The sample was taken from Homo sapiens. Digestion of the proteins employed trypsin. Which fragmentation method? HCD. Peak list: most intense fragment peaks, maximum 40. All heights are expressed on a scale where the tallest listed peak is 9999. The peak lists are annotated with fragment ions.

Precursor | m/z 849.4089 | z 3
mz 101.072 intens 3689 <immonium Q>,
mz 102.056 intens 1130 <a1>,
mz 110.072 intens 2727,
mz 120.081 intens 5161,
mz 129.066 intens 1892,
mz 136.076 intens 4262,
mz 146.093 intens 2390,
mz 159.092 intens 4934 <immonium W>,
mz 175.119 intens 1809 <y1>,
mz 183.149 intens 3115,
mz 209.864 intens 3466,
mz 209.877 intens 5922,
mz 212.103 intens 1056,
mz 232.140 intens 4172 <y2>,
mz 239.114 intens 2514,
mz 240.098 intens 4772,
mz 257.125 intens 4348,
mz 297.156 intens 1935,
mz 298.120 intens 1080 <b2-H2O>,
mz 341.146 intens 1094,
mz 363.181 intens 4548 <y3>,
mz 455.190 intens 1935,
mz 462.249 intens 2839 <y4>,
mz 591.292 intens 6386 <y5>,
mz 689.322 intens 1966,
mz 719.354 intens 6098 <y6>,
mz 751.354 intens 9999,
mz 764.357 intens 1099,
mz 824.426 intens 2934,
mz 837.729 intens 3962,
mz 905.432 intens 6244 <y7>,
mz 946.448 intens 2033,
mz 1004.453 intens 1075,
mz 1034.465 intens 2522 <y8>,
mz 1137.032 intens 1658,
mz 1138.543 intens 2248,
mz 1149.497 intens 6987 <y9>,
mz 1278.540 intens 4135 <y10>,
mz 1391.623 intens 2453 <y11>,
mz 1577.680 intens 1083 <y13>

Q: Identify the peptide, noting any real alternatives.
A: EWRQKLQGELEDEWQEVMGR, high, 99%

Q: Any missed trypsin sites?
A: The peptide has 2, after R3 and K5.

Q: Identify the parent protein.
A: NF-kappa-B inhibitor-like protein 1 (NFKBIL1, Q9UBC1), residues 164 to 183.